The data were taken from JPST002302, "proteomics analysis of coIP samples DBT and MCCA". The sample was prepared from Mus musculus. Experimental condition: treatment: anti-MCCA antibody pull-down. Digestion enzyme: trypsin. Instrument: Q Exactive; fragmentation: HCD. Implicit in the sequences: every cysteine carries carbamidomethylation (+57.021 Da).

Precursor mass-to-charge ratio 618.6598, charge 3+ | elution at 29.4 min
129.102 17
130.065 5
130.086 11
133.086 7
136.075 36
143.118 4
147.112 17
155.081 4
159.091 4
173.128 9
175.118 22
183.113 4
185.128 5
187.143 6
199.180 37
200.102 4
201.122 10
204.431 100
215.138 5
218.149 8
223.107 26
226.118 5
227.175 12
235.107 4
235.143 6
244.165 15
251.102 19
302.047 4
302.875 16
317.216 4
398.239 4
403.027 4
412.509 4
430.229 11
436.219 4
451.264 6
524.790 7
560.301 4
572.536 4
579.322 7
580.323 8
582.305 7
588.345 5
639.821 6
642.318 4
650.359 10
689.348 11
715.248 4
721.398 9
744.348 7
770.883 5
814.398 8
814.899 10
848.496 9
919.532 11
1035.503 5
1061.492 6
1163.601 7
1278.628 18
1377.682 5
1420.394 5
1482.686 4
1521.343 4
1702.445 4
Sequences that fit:
  LLSYVDDEAFIRDVAK (confidence 0.99)
Monoisotopic mass: 1852.9571 Da | Error: +0.3 ppm | Bond coverage: 12 of 15 | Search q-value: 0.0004 | Stretches of unproven order: F10-I11, R12-D13
Peaks accounted for:
129.102 17 y1-H2O
130.065 5 none
130.086 11 y1-NH3
133.086 7 none
136.075 36 immonium Y
143.118 4 none
147.112 17 y1
155.081 4 none
159.091 4 none
173.128 9 none
175.118 22 none
183.113 4 none
185.128 5 none
187.143 6 none
199.180 37 a2
200.102 4 none
201.122 10 y2-NH3
204.431 100 none
215.138 5 none
218.149 8 y2
223.107 26 none
226.118 5 none
227.175 12 b2
235.107 4 none
235.143 6 none
244.165 15 none
251.102 19 none
302.047 4 none
302.875 16 none
317.216 4 y3
398.239 4 none
403.027 4 none
412.509 4 none
430.229 11 none
436.219 4 none
451.264 6 y8-H2O²⁺
524.790 7 y9²⁺
560.301 4 none
572.536 4 none
579.322 7 none
580.323 8 none
582.305 7 y10²⁺
588.345 5 y5
639.821 6 y11²⁺
642.318 4 none
650.359 10 none
689.348 11 y12²⁺
715.248 4 none
721.398 9 none
744.348 7 none
770.883 5 y13²⁺
814.398 8 y14²⁺
814.899 10 y14²⁺ isotope
848.496 9 y7
919.532 11 y8
1035.503 5 none
1061.492 6 none
1163.601 7 y10
1278.628 18 y11
1377.682 5 none
1420.394 5 none
1482.686 4 none
1521.343 4 none
1702.445 4 none